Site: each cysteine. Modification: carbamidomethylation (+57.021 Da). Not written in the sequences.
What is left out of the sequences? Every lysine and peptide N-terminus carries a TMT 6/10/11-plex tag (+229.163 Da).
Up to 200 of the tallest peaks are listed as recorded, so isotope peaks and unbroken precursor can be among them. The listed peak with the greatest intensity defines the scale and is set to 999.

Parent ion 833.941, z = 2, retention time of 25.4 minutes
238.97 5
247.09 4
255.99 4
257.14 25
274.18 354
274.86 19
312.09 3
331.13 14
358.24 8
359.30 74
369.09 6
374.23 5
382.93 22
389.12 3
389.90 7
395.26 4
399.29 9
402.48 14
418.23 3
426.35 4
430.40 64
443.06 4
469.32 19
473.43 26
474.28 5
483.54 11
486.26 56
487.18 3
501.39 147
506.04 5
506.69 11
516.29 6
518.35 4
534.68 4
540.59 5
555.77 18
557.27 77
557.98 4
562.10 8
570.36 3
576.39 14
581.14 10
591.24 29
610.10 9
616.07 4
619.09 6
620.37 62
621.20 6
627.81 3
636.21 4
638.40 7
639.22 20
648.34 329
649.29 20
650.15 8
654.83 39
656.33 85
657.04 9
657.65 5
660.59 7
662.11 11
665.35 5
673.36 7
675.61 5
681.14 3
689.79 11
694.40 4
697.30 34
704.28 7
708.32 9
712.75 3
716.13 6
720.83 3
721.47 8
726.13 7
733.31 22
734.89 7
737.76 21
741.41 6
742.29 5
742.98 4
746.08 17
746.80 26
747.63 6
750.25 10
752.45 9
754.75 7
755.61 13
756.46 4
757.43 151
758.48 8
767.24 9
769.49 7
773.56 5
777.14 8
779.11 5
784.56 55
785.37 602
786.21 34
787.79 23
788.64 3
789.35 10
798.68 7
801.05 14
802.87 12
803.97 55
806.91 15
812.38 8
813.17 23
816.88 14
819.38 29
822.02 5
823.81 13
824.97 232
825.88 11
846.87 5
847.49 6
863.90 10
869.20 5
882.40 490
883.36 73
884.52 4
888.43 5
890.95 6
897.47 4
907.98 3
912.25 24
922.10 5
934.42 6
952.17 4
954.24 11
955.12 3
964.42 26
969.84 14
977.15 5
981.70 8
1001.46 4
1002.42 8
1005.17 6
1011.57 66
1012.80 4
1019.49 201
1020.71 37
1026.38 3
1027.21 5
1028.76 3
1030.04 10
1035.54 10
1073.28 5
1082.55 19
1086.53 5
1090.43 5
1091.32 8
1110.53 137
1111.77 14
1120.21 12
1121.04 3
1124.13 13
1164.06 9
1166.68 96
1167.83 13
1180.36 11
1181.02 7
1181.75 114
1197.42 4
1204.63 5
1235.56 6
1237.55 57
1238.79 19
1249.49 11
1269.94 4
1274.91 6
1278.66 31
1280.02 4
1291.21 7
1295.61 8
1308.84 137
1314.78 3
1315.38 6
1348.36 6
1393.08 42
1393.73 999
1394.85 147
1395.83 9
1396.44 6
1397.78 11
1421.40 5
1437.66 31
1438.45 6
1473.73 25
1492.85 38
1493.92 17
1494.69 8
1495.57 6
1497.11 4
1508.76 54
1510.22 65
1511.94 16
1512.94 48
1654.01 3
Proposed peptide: EAAFHPEVAPDVR
Posterior probability: 99%
Modified residues: only the fixed ones | Explained intensity: 73% | Residues the ladder does not order: P6-E7
Fragment assignments:
257.14,y2-NH3+
274.18,y2+
359.30,b1+
430.40,b2+
473.43,a3+
486.26,y4+
487.18,y4+ iso1
501.39,b3+
557.27,y5+
620.37,a4+
648.34,b4+
649.29,b4+ iso1
654.83,y12++
656.33,y6+
757.43,a5+
785.37,y7+ or b5+
824.97,prec-H2O++
882.40,y8+
883.36,y8+ iso1
1011.57,b7+
1019.49,y9+
1110.53,b8+
1166.68,y10+
1167.83,y10+ iso1
1181.75,b9+
1237.55,y11+
1278.66,b10+
1308.84,y12+
1393.73,b11+
1394.85,b11+ iso1
1492.85,b12+
1493.92,b12+ iso1

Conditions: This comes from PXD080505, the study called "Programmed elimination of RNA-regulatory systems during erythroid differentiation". Species listed for the study: Homo sapiens and Mus musculus. Digestion: trypsin. Ions fragmented via CID. MS2 resolution: low (0.5 m/z tolerance).